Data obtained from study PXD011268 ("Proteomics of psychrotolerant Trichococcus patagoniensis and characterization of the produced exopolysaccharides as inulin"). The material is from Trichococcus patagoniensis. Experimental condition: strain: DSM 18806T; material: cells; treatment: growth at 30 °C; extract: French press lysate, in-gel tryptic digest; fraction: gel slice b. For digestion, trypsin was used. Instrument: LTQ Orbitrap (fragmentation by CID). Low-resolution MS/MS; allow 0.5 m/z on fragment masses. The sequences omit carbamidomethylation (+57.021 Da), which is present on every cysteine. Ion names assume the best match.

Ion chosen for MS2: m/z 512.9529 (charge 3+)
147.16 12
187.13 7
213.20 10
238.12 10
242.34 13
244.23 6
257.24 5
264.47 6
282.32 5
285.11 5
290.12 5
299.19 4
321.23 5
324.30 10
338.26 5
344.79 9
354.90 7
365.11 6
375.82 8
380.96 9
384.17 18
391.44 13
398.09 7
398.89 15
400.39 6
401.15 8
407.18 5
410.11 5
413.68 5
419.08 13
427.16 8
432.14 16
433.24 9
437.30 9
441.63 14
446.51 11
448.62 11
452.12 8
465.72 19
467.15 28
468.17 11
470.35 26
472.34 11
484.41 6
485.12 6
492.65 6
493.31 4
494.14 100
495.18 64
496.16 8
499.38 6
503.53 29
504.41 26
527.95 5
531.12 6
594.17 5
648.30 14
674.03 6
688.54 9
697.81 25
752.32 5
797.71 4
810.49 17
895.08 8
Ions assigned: 147.16 (y1) | 648.30 (y12²⁺) | 697.81 (y13²⁺) | 465.72 (y13³⁺) | 242.34 (b3)
Peptide matches:
* AAVTNAVLHEIAAEK: 90%
Molecular formula: C67H113N19O22
Precursor error: +4.0 ppm
Matched intensity: 11%
Cleavages seen: 3 of 14
Protein: Arginine--tRNA ligase (argS, A0A2T5IM40)
Position in protein: 87-101
Residues whose order the peaks leave open: T4-E14